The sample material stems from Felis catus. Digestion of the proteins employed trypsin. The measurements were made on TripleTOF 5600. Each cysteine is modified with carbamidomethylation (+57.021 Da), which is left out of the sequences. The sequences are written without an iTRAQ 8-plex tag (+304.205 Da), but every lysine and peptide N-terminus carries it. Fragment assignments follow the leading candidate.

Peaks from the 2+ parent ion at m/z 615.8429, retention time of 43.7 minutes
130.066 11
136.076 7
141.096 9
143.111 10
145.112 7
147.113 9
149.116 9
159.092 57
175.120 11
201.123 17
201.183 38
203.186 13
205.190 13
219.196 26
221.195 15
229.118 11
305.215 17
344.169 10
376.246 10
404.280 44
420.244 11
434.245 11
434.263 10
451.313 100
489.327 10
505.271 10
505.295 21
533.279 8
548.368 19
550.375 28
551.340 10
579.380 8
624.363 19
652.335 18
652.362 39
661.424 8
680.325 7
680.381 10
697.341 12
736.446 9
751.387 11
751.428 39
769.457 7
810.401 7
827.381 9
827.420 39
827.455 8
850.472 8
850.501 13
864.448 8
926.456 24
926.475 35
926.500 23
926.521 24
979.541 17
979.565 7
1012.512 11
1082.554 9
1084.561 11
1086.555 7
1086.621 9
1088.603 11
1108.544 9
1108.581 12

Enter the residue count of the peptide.
7 amino acid residues.

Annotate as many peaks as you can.
W immonium 159.092
b1+ 404.280
y6+ 827.420
tag ion 305.215
y1+ 175.120
y2-NH3+ 344.169
b2+ 551.340
y4+ 533.279
b4+ 769.457
y6-NH3+ 810.401

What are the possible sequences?
VFFATWR, very high